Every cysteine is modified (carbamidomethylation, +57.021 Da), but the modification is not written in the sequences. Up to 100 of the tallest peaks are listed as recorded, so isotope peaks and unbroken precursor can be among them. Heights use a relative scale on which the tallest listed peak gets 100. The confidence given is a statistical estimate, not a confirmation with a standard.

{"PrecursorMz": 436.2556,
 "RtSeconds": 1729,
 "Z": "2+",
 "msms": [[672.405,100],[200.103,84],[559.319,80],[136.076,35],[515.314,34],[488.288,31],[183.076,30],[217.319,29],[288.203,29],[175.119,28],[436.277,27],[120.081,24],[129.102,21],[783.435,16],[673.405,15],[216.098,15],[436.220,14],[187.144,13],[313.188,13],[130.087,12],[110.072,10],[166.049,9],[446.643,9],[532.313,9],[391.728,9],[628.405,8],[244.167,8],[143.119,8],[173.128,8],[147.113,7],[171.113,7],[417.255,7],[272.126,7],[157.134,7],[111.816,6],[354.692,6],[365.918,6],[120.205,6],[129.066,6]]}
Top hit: QALAEAIR
Posterior probability: 98%
Lower-ranked matches: -
PTMs: none
Formula: C37H66N12O12
Theoretical neutral mass: 870.4923 Da
Mass error: +5.0 ppm
Intensity explained: 52%
Backbone bonds with an ion: 5 of 7
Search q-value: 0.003
Precursor neutral mass: 870.497 Da
Specificity: one end was not made by the enzyme
Stretches of unproven order: Q1-A2, E5-A6
Peak labels: 175.119 y1; 183.076 b2-NH3; 200.103 b2; 272.126 int(AEA); 288.203 y2; 313.188 b3; 488.288 y4; 559.319 y5; 672.405 y6; 673.405 y6 13C

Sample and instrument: The protease here was trypsin. MS/MS on Q Exactive, fragmentation by HCD.